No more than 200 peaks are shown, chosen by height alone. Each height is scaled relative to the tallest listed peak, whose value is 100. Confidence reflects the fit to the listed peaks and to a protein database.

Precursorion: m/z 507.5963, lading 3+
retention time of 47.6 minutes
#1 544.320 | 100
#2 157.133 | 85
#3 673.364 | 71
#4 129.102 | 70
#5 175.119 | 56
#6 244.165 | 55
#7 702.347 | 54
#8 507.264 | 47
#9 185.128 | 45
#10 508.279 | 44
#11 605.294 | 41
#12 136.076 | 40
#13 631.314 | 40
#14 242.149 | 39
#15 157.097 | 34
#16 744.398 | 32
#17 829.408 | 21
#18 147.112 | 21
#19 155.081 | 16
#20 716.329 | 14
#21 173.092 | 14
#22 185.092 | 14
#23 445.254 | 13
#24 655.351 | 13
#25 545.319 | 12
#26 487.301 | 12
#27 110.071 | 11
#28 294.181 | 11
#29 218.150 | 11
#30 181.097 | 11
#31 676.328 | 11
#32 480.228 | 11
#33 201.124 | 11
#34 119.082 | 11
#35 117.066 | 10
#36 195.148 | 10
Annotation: [(175.12, "y1+"), (487.30, "y4+"), (544.32, "y5+"), (673.36, "y6+"), (744.40, "y7+"), (605.29, "b5+"), (676.33, "b6+"), (655.35, "y6-H2O+"), (480.23, "b9-H2O++"), (545.32, "y5+ M+1")]
Best candidate: KM(ox)TEVATAEGVNVR
Conf.: confident, 99%
Modified residues: oxidation on M2
Molecular formula: C62H109N19O23S
Mass error: +0.4 ppm
Backbone bonds with an ion: 7 of 13
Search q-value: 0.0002
Neutral mass: 1519.767 Da
Residues the ladder does not order: K1-V5, V11-V13

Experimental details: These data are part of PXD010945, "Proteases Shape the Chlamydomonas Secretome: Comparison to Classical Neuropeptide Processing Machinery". The sample was obtained from Chlamydomonas reinhardtii. Sample details: material: soluble secretome of mating gametes; extract: SDS-PAGE gel slice, tryptic digest. The digest was prepared with trypsin. The data come from Orbitrap Fusion.